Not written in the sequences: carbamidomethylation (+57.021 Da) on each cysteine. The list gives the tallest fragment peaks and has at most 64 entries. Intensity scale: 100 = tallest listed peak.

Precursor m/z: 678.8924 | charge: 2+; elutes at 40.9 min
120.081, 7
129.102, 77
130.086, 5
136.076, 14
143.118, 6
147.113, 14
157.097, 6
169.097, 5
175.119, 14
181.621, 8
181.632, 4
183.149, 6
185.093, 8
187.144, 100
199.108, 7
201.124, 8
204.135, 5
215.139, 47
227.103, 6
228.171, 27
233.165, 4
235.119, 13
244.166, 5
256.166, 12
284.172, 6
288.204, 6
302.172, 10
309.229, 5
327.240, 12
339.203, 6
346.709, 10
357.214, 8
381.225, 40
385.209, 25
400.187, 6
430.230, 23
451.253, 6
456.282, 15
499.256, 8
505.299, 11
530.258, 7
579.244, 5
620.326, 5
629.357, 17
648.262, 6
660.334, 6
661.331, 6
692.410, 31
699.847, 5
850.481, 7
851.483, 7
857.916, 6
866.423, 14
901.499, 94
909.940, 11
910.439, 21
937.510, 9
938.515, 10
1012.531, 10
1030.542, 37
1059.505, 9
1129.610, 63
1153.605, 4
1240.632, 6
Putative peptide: VKVEPAIDTSGIK [99%]
PTMs: none; Chemical formula: C60H105N15O20; Calculated monoisotopic mass: 1355.7660 Da; Error: +3.1 ppm; Matched intensity: 41%; Backbone bonds with an ion: 7 of 12; Measured neutral mass: 1355.770 Da
Matched peaks:
  901.499 y9
  129.102 y1-H2O
  1129.610 y11
  1030.542 y10
  228.171 b2
  629.357 y12²⁺
  456.282 b4
  147.113 y1
  327.240 b3
  505.299 y5
  1012.531 y10-H2O
  357.214 int KVE
  451.253 y9²⁺
  339.203 int KVE-H2O
  130.086 y1-NH3
  309.229 b3-H2O
  620.326 y6

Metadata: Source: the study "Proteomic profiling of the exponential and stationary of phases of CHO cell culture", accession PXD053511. In terms of species, the sample is from Cricetulus griseus. Sample conditions: strain: CHO-K1GS (non-antibody producing); material: cell pellet; medium: CD FortiCHO with 4 mM L-glutamine; treatment: cycloheximide before harvest; dose: 100 µg/ml for 5 min; time: 96 h (exponential phase). Digested with trypsin. Note that the data were acquired on Orbitrap Eclipse with HCD fragmentation.